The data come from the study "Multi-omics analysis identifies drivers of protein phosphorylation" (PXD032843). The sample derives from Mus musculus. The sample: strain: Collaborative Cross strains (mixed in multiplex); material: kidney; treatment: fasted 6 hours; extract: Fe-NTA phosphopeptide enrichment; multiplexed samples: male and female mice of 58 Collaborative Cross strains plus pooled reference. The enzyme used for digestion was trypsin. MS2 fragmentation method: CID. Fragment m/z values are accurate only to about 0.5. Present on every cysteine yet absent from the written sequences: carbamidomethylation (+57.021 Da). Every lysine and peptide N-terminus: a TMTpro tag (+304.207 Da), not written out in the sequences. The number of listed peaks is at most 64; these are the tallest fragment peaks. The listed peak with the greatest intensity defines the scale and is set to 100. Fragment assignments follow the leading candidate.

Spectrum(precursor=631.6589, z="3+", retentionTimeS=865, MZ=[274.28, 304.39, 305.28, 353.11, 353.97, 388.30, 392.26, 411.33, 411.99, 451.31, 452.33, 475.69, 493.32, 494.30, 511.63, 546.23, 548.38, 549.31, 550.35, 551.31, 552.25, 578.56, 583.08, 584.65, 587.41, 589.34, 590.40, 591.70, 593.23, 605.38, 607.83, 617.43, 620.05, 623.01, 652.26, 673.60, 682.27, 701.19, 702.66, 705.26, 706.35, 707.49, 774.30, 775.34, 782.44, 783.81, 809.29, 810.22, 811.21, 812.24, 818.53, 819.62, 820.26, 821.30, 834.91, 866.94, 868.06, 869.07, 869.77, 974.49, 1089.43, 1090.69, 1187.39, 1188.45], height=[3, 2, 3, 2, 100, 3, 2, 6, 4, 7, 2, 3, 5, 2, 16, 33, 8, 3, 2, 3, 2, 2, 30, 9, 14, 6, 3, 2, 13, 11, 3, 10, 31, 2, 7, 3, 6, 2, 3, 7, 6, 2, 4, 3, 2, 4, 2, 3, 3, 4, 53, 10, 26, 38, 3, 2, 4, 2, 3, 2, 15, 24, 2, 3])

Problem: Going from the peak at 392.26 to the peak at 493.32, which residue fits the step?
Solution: Gap 101.06: threonine (T), residue mass 101.05.

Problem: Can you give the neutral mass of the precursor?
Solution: The neutral mass is 1891.955 Da, from (m/z − 1.00728) × 3.

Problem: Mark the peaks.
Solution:
y1+ 451.31
y3++ 353.97
y4+ 821.30
y4++ 411.33
y5++ 475.69
y6++ 511.63
b1+ 392.26
b2+ 493.32
b4+ 705.26
b8+ 1187.39
y2-H2O+ 589.34
y7-H3PO4+ 1090.69
y7-H3PO4++ 546.23
b5-H3PO4+ 774.30
b7-H3PO4+ 974.49
b8-H3PO4+ 1089.43
y1+ isotope 452.33
b2+ isotope 494.30

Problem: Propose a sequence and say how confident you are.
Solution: {"STPDS(+79.97)AEDVRK": "99%"}

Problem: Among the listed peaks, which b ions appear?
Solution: b1, b2, b4 and b8.